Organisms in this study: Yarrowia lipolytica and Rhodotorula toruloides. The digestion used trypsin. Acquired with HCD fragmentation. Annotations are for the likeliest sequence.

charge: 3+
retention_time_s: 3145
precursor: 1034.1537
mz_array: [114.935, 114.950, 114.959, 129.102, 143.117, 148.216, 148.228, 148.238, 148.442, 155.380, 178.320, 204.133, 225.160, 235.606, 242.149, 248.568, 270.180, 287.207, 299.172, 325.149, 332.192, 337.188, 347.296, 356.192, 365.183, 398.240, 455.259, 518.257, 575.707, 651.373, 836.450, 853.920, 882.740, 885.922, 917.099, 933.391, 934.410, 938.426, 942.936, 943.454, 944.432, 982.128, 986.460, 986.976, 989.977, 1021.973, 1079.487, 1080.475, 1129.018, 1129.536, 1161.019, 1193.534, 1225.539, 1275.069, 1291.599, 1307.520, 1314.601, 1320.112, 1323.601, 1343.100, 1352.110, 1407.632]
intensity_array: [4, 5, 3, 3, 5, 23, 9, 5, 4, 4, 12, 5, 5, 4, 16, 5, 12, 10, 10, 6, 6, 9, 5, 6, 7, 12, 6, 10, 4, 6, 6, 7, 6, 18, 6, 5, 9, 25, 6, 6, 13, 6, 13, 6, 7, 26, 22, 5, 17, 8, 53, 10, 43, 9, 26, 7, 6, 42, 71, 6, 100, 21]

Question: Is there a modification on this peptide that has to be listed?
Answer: Yes, as follows: oxidation on M19.

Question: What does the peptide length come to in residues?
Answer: A total of 29 residues.

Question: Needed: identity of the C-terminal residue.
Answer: Lysine, K.

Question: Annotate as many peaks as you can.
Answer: 204.133 y2, 332.192 y3, 518.257 y5, 934.410 y9, 1307.520 y12, 885.922 y16++, 942.936 y17++, 986.460 y18++, 1021.973 y19++, 1079.487 y20++, 1161.019 y21++, 1225.539 y22++, 1275.069 y23++, 1323.601 y24++, 1352.110 y25++, 944.432 y26+++, 982.128 y27+++, 270.180 b3, 398.240 b4, 455.259 b5, 651.373 b7, 1129.536 b11, 853.920 y16-CH4SO++, 989.977 y19-CH4SO++, 1129.018 y21-CH4SO++, 1193.534 y22-CH4SO++, 1291.599 y24-CH4SO++, 1314.601 y24-H2O++, 1320.112 y25-CH4SO++, 1343.100 y25-H2O++, 1407.632 y26-NH3++, 129.102 a2, 242.149 internal LQ, 299.172 internal GLQ, 356.192 internal GLQG

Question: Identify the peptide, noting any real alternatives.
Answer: VGLQGPVEYDASNPRPLPM(ox)EGETEGEQGK
ID confidence: 99%
Not ruled out: none close